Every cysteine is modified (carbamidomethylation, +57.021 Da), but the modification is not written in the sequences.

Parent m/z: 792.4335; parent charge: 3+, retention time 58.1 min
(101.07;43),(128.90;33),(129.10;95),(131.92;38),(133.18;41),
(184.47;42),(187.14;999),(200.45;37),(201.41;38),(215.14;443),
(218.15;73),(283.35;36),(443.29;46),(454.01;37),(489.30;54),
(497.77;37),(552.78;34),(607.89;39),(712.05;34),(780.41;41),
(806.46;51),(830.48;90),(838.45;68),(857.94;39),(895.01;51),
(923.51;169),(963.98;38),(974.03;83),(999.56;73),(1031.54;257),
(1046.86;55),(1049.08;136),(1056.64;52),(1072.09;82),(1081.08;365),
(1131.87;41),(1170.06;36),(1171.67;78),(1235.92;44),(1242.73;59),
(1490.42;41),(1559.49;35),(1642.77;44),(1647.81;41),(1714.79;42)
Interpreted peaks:
218.15,y_2
489.30,y_5
830.48,y_8
1056.64,y_10
1171.67,y_11
838.45,y_16²⁺
895.01,y_17²⁺
923.51,y_18²⁺
974.03,y_19²⁺
1031.54,y_20²⁺
1081.08,y_21²⁺
215.14,b_2
129.10,y_1-H2O
806.46,y_16-CH4SO²⁺
1049.08,y_21-CH4SO²⁺
1072.09,y_21-H2O²⁺
963.98,b_19-NH3²⁺
187.14,a_2
Best candidate: TLVDTGIGM[Oxidation]TKADLINNLGTIAK
Match confidence: low
Runners-up: TIVDTGIGM[Oxidation]TKADLINNLGTIAK - low
Observed mass: 2374.279 Da

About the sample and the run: The analysed material came from Homo sapiens. How were the ions fragmented? By HCD.